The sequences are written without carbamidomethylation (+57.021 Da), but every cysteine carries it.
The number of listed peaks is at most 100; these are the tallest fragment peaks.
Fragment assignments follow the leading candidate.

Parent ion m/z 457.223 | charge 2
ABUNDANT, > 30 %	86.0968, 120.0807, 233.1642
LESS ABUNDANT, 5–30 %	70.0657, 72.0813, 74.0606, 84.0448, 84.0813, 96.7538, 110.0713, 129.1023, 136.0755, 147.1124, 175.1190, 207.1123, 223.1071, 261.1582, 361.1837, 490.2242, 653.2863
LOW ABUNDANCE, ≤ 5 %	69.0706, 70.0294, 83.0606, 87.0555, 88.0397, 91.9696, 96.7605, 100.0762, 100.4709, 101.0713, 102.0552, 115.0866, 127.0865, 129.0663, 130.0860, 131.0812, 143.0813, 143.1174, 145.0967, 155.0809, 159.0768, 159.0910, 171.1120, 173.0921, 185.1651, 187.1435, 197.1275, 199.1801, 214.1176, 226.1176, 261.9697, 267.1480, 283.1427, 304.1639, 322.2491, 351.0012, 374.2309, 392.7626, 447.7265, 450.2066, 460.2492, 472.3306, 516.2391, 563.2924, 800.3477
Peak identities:
ion	m/z
y1 +R	175.1190
y2 +E	304.1639
y3 +G	361.1837
y4 +E	490.2242
y5 +Y	653.2863
y6 +F	800.3477
b2 +LF	261.1582
a2	233.1642
immonium E-H2O	84.0448
immonium L/I	86.0968
immonium E	102.0552
immonium F	120.0807
immonium Y	136.0755
Peptide call: LFYEGER
Est. probability: 99%
Mods: none
Chemical formula: C42H60N10O13
Matched intensity: 61%
Bond coverage: 6 of 6
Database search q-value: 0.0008
Observed mass: 912.431 Da

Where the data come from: The sample under study is from Trichoplax sp. H2. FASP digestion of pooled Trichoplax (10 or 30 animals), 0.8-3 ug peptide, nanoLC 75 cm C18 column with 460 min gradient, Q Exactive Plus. The protease here was trypsin. These are HCD spectra.